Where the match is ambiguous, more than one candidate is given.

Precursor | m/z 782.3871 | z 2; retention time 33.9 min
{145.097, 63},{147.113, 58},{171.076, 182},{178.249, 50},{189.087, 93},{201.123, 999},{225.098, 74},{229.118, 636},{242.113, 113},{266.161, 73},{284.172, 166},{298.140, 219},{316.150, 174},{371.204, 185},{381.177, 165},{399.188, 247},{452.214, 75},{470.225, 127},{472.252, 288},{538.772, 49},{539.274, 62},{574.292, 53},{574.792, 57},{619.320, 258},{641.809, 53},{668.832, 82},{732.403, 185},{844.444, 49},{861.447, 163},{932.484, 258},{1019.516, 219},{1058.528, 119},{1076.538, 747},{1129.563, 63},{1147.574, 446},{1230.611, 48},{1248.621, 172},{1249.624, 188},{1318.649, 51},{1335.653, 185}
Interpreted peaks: y1+ +K 147.113; y2+ +H 284.172; y3+ +S 371.204; y4+ +T 472.252; y5+ +F 619.320; y6+ +L 732.403; y7+ +Q[+0.9840] 861.447; y8+ +A 932.484; y9+ +S 1019.516; y10+ +G 1076.538; y10++ 538.772; y11+ +A 1147.574; y11++ 574.292; y12+ +T 1248.621; y13+ +S 1335.653; b2+ +DL 229.118; b3+ +S 316.150; y2-H2O+ 266.161; y10-H2O+ 1058.528; y11-H2O+ 1129.563; y12-H2O+ 1230.611; b3-H2O+ 298.140; b4-H2O+ 399.188; b5-H2O+ 470.225; a2+ 201.123; internal ST-H2O 171.076; internal ST 189.087; internal SH 225.098; y10++ M+1 539.274; y11++ M+1 574.792; y12+ M+1 1249.624
Best candidate: DLSTAGSAQ[+0.9840]LFTSHK, almost certain, 99%
Modifications: deamidation on Q9
Formula: C67H106N18O25
Calculated monoisotopic mass: 1562.7577 Da
Matched intensity: 91%
Backbone bonds with an ion: 13 of 14
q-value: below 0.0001
Measured neutral mass: 1562.760 Da
Order taken from the database: D1-L2

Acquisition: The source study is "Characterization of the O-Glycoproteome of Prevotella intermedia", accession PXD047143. Sample: Prevotella intermedia ATCC 25611 = DSM 20706. Conditions of this sample: strain: ATCC 25611. Protease used: trypsin. Instrument: Orbitrap Fusion Lumos.